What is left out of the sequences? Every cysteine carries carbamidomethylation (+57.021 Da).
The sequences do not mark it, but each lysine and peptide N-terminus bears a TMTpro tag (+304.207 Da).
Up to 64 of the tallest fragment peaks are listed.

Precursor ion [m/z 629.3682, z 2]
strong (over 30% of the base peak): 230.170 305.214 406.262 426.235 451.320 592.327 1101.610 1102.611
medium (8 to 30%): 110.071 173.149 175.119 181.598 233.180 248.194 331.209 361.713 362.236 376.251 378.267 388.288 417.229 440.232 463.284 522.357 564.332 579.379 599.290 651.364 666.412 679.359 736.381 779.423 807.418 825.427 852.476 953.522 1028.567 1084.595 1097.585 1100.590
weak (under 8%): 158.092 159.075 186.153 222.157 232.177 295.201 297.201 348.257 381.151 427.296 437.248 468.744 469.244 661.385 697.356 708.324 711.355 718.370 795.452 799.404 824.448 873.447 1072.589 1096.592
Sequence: TGESGAK
Reliability: 0.99
Mods: only the fixed ones
Molecular formula: C41[13C]14H94N10[15N]4O18
Matched intensity: 40%
Measured neutral mass: 1256.722 Da
Labelled peaks:
  451.320 y1 +K
  522.357 y2 +A
  579.379 y3 +G
  666.412 y4 +S
  795.452 y5 +E
  852.476 y6 +G
  406.262 b1 +T
  463.284 b2 +G
  592.327 b3 +E
  679.359 b4 +S
  736.381 b5 +G
  807.418 b6 +A
  718.370 b5-18
  378.267 a1
  564.332 a3
  651.364 a4
  779.423 a6
  305.214 whole tag

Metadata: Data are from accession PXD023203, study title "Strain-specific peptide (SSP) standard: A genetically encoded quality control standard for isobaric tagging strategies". Sample source (organism): Mus musculus. Experimental condition: material: liver; mixed channels: liver from 8 mouse strains (129S1/SvImJ, A/J, C57BL/6J, CAST/EiJ, NOD/ShiLtJ, NZO/HlLtJ, PWK/PhJ, WSB/EiJ). enzyme=trypsin. The mass spectrometer used was Orbitrap Eclipse, with HCD as the fragmentation method.